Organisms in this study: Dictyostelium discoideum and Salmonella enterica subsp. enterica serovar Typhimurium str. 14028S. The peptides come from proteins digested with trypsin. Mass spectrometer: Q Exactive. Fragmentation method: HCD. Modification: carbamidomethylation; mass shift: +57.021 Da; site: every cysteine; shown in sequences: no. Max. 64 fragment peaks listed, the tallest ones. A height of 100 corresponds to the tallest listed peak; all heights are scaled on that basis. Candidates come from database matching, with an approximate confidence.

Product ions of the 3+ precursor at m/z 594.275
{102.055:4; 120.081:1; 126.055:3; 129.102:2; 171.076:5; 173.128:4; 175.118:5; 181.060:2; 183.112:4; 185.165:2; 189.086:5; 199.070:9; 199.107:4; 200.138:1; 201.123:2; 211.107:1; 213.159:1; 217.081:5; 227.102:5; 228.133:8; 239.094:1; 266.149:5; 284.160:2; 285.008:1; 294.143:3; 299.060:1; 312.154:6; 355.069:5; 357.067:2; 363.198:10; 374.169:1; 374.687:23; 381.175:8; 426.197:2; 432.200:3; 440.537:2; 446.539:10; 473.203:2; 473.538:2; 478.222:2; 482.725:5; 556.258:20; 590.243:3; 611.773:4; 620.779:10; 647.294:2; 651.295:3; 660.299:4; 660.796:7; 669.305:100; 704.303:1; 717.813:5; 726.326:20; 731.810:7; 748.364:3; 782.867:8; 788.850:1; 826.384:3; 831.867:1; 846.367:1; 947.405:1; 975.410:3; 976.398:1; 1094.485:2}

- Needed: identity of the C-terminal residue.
  Arginine, written R.

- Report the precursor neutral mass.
  1779.803 Da; that is (m/z − 1.00728) times 3.

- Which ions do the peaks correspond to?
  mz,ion
175.118,y1 +R
363.198,y3 +ST
478.222,y4 +D
748.364,y6 +NR
374.687,y6(2+)
432.200,y7(2+) +D
482.725,y8(2+) +T
556.258,y9(2+) +F
620.779,y10(2+) +E
669.305,y11(2+) +P
726.326,y12(2+) +N
782.867,y13(2+) +L
826.384,y14(2+) +S
217.081,b2 +ES
846.367,y7-NH3
947.405,y8-NH3
1094.485,y9-NH3
611.773,y10-H2O(2+)
660.299,y11-H2O(2+)
660.796,y11-NH3(2+)
717.813,y12-NH3(2+)
199.070,b2-H2O
312.154,b3-H2O
426.197,b4-H2O
102.055,a1
189.086,a2
173.128,internal SL-CO
183.112,internal SL-H2O
199.107,internal PE-CO
200.138,internal LN-CO
201.123,internal SL
227.102,internal PE
228.133,internal LN
374.169,internal PEF
590.243,internal PEFTD
120.081,imm. F

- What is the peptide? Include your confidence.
  1) ESLNPEFTDNRDSTR - 0.99

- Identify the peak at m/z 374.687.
  The ion y6(2+) gives the peak at m/z 374.687; it corresponds to the last 6 residues (NRDSTR), charge 2+.

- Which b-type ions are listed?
  b2.

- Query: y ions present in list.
  y1, y3, y4, y6, y7, y8, y9, y10, y11, y12, y13 and y14.